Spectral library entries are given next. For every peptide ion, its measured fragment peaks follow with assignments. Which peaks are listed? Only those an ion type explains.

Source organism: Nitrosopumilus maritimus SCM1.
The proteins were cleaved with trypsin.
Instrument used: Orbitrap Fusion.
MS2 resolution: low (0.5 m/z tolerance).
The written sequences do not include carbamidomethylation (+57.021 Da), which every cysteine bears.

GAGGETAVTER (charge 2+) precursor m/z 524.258
mz 101.1 intens 195 [a_2+]
mz 129.1 intens 668 [b_2+]
mz 175.1 intens 147 [y_1+]
mz 186.1 intens 110 [b_3+]
mz 243.1 intens 104 [b_4+]
mz 304.2 intens 123 [y_2+]
mz 405.2 intens 365 [y_3+]
mz 406.2 intens 105 [y_3+ M+1]
mz 504.3 intens 410 [y_4+]
mz 505.3 intens 110 [y_4+ M+1]
mz 515.3 intens 375 [p-H2O++]
mz 575.4 intens 423 [y_5+]
mz 576.3 intens 201 [y_5+ M+1]
mz 676.4 intens 1000 [y_6+]
mz 677.4 intens 287 [y_6+ M+1]
mz 805.4 intens 163 [y_7+]
mz 806.5 intens 104 [y_7+ M+1]
mz 862.5 intens 137 [y_8+]
mz 919.4 intens 603 [y_9+]
mz 920.4 intens 263 [y_9+ M+1]
Match confidence: 0.99

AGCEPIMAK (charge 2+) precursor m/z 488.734
mz 101.1 intens 87 [a_2+]
mz 129.2 intens 229 [b_2+ or y_1-H2O+]
mz 147.2 intens 128 [y_1+]
mz 201.1 intens 62 [y_2-NH3+]
mz 218.2 intens 293 [y_2+]
mz 261.2 intens 72 [a_3+]
mz 289.2 intens 214 [b_3+]
mz 349.3 intens 276 [y_3+]
mz 350.2 intens 45 [y_3+ M+1]
mz 424.7 intens 150 [y_7++]
mz 453.3 intens 44 [y_8++]
mz 462.3 intens 54 [y_4+]
mz 559.4 intens 1000 [y_5+]
mz 560.3 intens 336 [y_5+ M+1]
mz 670.4 intens 233 [y_6-H2O+]
mz 688.4 intens 312 [y_6+]
mz 689.4 intens 140 [y_6+ M+1]
mz 848.4 intens 154 [y_7+]
mz 849.4 intens 88 [y_7+ M+1]
mz 905.4 intens 161 [y_8+]
mz 906.5 intens 102 [y_8+ M+1]
Match confidence: 0.99

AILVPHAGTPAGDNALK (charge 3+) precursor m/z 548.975
mz 129.1 intens 120 [y_1-H2O+]
mz 147.2 intens 135 [y_1+]
mz 157.1 intens 1000 [a_2+]
mz 185.1 intens 534 [b_2+]
mz 298.3 intens 121 [b_3+]
mz 393.3 intens 143 [y_8++]
mz 445.3 intens 105 [y_4+]
mz 576.4 intens 257 [y_12++]
mz 603.4 intens 137 [a_6+]
mz 615.9 intens 185 [y_13-H2O++]
mz 624.9 intens 933 [y_13++]
mz 674.4 intens 108 [y_14++ or a_7+]
mz 730.9 intens 135 [y_15++]
mz 785.5 intens 325 [y_8+]
mz 786.5 intens 146 [y_8+ M+1]
mz 943.6 intens 240 [y_10+]
mz 944.5 intens 134 [y_10+ M+1]
mz 1014.5 intens 354 [y_11+]
mz 1015.6 intens 179 [y_11+ M+1]
Match confidence: 0.99

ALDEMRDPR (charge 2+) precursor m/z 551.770
mz 175.2 intens 248 [y_1+]
mz 185.2 intens 70 [b_2+]
mz 254.2 intens 36 [y_2-H2O+]
mz 255.2 intens 46 [y_2-NH3+]
mz 272.2 intens 1000 [y_2+ or a_3+]
mz 542.3 intens 36 [b_5-H2O+]
mz 831.4 intens 786 [b_7+]
mz 832.4 intens 352 [b_7+ M+1]
Match confidence: 0.99